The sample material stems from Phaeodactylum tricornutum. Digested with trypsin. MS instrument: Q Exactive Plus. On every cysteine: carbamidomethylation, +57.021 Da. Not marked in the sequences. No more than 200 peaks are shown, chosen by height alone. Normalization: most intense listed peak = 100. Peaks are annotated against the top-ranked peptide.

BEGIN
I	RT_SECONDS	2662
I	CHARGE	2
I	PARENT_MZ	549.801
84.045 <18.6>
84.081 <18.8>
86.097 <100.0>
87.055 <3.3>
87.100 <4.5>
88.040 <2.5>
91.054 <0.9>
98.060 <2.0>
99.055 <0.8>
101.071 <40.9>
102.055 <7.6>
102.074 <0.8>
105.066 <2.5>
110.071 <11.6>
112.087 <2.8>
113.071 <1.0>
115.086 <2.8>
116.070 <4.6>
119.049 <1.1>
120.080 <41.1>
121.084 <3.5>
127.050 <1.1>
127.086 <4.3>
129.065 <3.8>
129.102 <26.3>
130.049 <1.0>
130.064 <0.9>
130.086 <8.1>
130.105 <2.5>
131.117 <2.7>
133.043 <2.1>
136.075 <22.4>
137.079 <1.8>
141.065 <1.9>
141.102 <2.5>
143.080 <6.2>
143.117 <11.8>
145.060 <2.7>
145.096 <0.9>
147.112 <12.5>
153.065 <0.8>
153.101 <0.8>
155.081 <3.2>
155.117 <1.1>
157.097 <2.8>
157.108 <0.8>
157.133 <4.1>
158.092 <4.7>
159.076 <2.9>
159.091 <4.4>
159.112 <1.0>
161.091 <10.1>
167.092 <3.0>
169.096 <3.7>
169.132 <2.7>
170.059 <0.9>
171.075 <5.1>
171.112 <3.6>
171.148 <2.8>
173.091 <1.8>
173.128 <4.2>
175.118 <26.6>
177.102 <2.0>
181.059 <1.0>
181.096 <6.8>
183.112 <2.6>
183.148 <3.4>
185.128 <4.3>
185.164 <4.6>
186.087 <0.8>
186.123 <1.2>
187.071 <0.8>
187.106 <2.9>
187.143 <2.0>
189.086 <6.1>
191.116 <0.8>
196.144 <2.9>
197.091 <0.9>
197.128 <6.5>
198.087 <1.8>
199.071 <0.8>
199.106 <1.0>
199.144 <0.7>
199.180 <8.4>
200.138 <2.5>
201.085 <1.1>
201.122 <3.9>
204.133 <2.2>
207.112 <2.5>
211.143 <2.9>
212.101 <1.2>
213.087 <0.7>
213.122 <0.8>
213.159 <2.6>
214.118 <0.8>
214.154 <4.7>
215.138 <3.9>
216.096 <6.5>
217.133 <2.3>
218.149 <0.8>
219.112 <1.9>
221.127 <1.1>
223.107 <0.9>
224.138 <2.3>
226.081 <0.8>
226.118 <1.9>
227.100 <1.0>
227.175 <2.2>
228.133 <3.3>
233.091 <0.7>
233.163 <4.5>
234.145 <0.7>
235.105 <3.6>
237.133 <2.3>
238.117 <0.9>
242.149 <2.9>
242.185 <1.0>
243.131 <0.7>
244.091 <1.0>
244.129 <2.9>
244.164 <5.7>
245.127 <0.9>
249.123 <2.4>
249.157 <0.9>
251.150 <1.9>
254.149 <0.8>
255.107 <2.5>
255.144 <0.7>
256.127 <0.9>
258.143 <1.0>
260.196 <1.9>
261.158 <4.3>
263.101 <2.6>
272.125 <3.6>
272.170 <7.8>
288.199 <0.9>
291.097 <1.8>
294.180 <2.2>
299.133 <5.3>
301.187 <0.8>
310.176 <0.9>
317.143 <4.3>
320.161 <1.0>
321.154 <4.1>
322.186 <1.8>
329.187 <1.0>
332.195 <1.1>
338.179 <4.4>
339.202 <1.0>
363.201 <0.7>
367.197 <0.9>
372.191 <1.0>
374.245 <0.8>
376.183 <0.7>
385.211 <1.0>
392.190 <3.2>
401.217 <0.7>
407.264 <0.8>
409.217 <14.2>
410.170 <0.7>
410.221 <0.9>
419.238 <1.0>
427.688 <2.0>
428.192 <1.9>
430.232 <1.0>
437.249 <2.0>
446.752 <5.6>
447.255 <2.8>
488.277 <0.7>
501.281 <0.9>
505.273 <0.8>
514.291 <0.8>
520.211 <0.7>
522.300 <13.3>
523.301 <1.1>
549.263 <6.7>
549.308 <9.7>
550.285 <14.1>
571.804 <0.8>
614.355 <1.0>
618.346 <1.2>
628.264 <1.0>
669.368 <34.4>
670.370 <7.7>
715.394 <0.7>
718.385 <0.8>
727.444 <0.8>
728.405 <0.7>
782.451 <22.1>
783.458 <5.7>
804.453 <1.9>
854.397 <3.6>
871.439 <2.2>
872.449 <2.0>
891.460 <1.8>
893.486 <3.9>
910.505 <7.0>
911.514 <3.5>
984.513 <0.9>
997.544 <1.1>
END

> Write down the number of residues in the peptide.
Length: 9 residues.

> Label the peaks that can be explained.
y1: 175.118
y2: 338.179
y3: 409.217
y4: 522.300
y5: 669.368
y6: 782.451
y7: 910.505
y8: 997.544
b2: 189.086
b3: 317.143
b4: 430.232
y1-H2O: 157.108
y1-NH3: 158.092
y2-NH3: 321.154
y3-NH3: 392.190
y4-NH3: 505.273
y7-NH3: 893.486
b2-H2O: 171.075
b3-H2O: 299.133
a2: 161.091
internal-IA-CO: 157.133
internal-IA: 185.128
internal-SQ-H2O: 198.087
internal-AY-CO: 207.112
internal-QL-CO: 214.154
internal-SQ: 216.096
internal-LF-CO: 233.163
internal-AY: 235.105
internal-QL: 242.149
internal-LF: 261.158
internal-FIA: 332.195
internal-LFI: 374.245
Q-NH3 immonium: 84.045
L/I immonium: 86.097
Q immonium: 101.071
R-NH3 immonium: 112.087
F immonium: 120.080
Y immonium: 136.075
L/I immonium iso1: 87.100
Q immonium iso1: 102.074
F immonium iso1: 121.084
Y immonium iso1: 137.079
y3 iso1: 410.221
y4 iso1: 523.301
y5 iso1: 670.370
y6 iso1: 783.458
y7 iso1: 911.514

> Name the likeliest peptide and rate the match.
TSQLFIAYR
Estimated probability: 99%
Next best: none